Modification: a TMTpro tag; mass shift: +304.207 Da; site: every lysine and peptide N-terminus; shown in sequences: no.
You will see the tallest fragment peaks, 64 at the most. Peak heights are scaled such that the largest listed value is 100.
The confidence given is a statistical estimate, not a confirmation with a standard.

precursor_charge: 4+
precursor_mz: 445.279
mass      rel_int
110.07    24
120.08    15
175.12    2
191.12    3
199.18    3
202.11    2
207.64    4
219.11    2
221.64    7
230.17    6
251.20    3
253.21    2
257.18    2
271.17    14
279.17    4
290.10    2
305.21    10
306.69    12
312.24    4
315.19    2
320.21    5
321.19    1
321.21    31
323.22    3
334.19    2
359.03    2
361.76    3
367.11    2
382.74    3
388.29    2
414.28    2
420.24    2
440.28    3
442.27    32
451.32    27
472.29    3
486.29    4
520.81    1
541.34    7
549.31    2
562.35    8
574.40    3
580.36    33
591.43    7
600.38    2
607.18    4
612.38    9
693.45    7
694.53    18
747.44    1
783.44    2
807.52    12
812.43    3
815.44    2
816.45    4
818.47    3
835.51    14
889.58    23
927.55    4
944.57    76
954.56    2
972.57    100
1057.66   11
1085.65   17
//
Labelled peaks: 451.32 -> y1+ +K | 580.36 -> y2+ +E | 693.45 -> y3+ +I | 574.40 -> b2+ +RL | 382.74 -> b3++ +W[Trp->Kynurenin] | 835.51 -> b4+ +A | 972.57 -> b5+ +H | 1085.65 -> b6+ +L | 562.35 -> y2-H2O+ | 747.44 -> b3-NH3+ | 954.56 -> b5-H2O+ | 807.52 -> a4+ | 944.57 -> a5+ | 1057.66 -> a6+ | 110.07 -> Imm-H | 305.21 -> intact tag
First choice: RLW[Trp->Kynurenin]AHLIEK (0.90)
Mods: oxidation to kynurenine on W3; Molecular formula: C70[13C]14H138N18[15N]4O19; Bond coverage: 7 of 8; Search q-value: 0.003; Protein match: Methylmalonyl-CoA mutase, mitochondrial (Mmut, P16332); Location: 325-333; Organism: Mus musculus; Measured neutral mass: 1777.087 Da; Order not fixed by the main ion series: R1-L2

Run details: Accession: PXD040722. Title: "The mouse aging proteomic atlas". Sample species: Mus musculus. Conditions of this sample: strain: C57BL/6J; genotype: wild type; mixed in run: ages 6, 15, 24 and 30 months. Proteolytic enzyme: trypsin. Mass spectrometer: Orbitrap Fusion Lumos.